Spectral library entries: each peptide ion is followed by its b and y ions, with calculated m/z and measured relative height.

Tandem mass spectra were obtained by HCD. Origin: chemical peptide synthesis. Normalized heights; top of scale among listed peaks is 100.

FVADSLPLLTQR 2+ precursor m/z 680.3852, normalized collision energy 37
175.119 26 y1
247.144 26 b2
303.178 5 y2
404.225 6 y3
517.309 5 y4
630.393 5 y5
727.446 100 y6
840.530 10 y7
927.562 42 y8
1042.589 31 y9
1113.626 65 y10

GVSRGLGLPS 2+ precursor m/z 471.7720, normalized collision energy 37
157.097 1 b2
203.103 100 y2
400.230 5 b4
457.252 2 b5
570.336 3 b6
627.357 38 b7
740.441 29 b8
786.447 3 y8

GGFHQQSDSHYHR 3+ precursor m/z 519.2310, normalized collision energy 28
175.119 29 y1
306.654 29 y4 2+
312.178 8 y2
350.170 100 y5 2+
399.178 17 b4
451.199 9 y7 2+
475.241 45 y3
515.228 11 y8 2+
527.236 30 b5
541.226 13 b10 2+
579.258 23 y9 2+
612.300 12 y4
622.758 10 b11 2+
647.787 45 y10 2+
655.295 8 b6
691.287 15 b12 2+
857.354 39 b8
901.391 8 y7

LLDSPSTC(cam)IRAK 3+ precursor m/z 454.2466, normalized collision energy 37
147.113 7 y1
218.150 5 y2
227.175 16 b2
244.171 1 y4 2+
324.187 3 y5 2+
342.202 4 b3
374.251 18 y3
374.710 8 y6 2+
418.226 10 y7 2+
429.234 2 b4
466.753 84 y8 2+
487.335 21 y4
510.269 18 y9 2+
567.782 4 y10 2+
613.319 1 b6
624.324 1 y11 2+
647.366 43 y5
748.413 59 y6
835.445 100 y7
932.498 42 y8
1019.530 7 y9
1134.557 3 y10

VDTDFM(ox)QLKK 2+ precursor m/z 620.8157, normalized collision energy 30
147.113 53 y1
215.103 70 b2
275.208 25 y2
316.150 5 b3
388.292 11 y3
405.731 20 y6 2+
431.177 11 b4
463.244 16 y7 2+
513.768 100 y8 2+
516.350 9 y4
571.282 71 y9 2+
578.246 3 b5
663.386 22 y5
810.454 43 y6
925.481 38 y7
966.424 3 b8
1026.529 56 y8
1094.519 4 b9
1141.556 41 y9

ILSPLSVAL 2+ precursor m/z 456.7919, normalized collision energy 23
132.102 96 y1
203.139 100 y2
524.344 17 b5
710.445 31 b7
781.482 23 b8

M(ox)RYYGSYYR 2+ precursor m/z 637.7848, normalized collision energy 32
175.119 100 y1
304.144 7 b2
338.182 11 y2
486.217 4 y7 2+
501.246 6 y3
564.267 25 y8 2+
588.278 21 y4
630.270 31 b4
645.299 57 y5
687.292 4 b5
774.324 12 b6
808.362 56 y6
937.387 25 b7
971.426 83 y7
1100.451 7 b8

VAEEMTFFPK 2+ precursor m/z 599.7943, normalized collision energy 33
147.113 12 y1
171.113 84 b2
244.166 100 y2
300.155 14 b3
320.179 1 y5 2+
385.699 3 y6 2+
391.234 50 y3
429.198 5 b4
538.302 21 y4
550.260 1 y9 2+
560.238 4 b5
639.350 38 y5
661.286 1 b6
770.391 41 y6
808.355 1 b7
899.433 44 y7
1028.476 61 y8
1099.513 44 y9

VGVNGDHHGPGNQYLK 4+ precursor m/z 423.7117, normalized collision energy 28
147.113 32 y1
157.097 27 b2
260.197 22 y2
276.163 5 y4 2+
408.691 5 b8 2+
410.222 5 y7 2+
423.260 16 y3
437.202 11 b9 2+
479.560 14 y13 3+
507.262 8 y9 2+
512.583 6 y14 3+
514.239 11 b11 2+
531.590 15 y15 3+
551.319 5 y4
571.260 20 b12 2+
575.791 16 y10 2+
635.290 11 b13 2+
661.815 20 y12 2+
665.362 6 y5
679.316 4 b7
718.837 100 y13 2+
722.383 7 y6
819.436 10 y7
873.396 4 b9
876.457 16 y8
1013.516 8 y9

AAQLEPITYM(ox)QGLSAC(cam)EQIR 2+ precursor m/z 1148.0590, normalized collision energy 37
136.074 6 Imm-Y
143.081 25 b2
175.119 27 y1
271.140 100 b3
288.203 7 y2
384.224 20 b4
416.262 20 y3
513.267 8 b5
545.304 11 y4
705.335 16 y5
776.372 15 y6
863.404 30 y7
976.488 10 y8
1033.510 36 y9
1161.568 26 y10
1308.604 6 y11
1471.667 3 y12

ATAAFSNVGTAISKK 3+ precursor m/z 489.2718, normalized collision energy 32
147.113 24 y1
173.092 61 b2
244.129 14 b3
275.208 11 y2
315.166 11 b4
324.208 2 y6 2+
352.719 5 y7 2+
362.240 37 y3
402.253 2 y8 2+
459.274 6 y9 2+
475.324 16 y4
502.790 29 y10 2+
546.361 17 y5
576.325 54 y11 2+
611.843 48 y12 2+
647.362 49 y13 2+
663.310 2 b7
697.886 5 y14 2+
704.430 100 y7
803.499 19 y8
917.541 20 y9
1004.573 36 y10
1151.642 6 y11

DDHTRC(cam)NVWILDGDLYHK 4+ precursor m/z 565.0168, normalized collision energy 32
147.113 7 y1
280.663 9 y4 2+
284.172 24 y2
338.177 2 y5 2+
366.687 17 y6 2+
368.120 3 b3
395.502 8 b9 3+
424.201 8 y7 2+
447.235 22 y3
450.175 31 b7 2+
480.743 5 y8 2+
499.709 100 b8 2+
560.319 19 y4
592.749 84 b9 2+
604.277 2 b15 3+
649.291 41 b10 2+
675.346 8 y5
676.335 3 y16 3+
705.833 2 b11 2+
732.367 31 y6
847.394 60 y7
899.342 6 b7
960.479 18 y8
998.411 27 b8
1073.563 2 y9
1184.490 9 b9

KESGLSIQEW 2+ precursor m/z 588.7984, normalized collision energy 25
205.097 90 y1
258.145 4 b2
301.661 1 b6 2+
334.140 30 y2
345.177 5 b3
358.203 4 b7 2+
402.198 2 b4
422.232 10 b8 2+
462.198 21 y3
486.753 16 b9 2+
515.282 44 b5
575.282 4 y4
602.314 24 b6
662.314 8 y5
715.398 56 b7
775.398 1 y6
832.420 1 y7
843.457 83 b8
919.452 3 y8
972.500 100 b9

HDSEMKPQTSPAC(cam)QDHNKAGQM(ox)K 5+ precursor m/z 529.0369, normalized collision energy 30
147.113 9 y1
253.093 53 b2
294.148 16 y2
310.492 15 y8 3+
465.235 34 y8 2+
469.168 25 b4
479.228 39 y4
500.894 50 y13 3+
522.748 21 y9 2+
527.735 30 b9 2+
571.251 100 b10 2+
586.777 22 y10 2+
600.208 30 b5
638.625 25 y17 3+
655.296 63 b12 2+
666.793 74 y11 2+
697.971 20 b18 3+
702.311 47 y12 2+
728.303 32 b6
750.838 68 y13 2+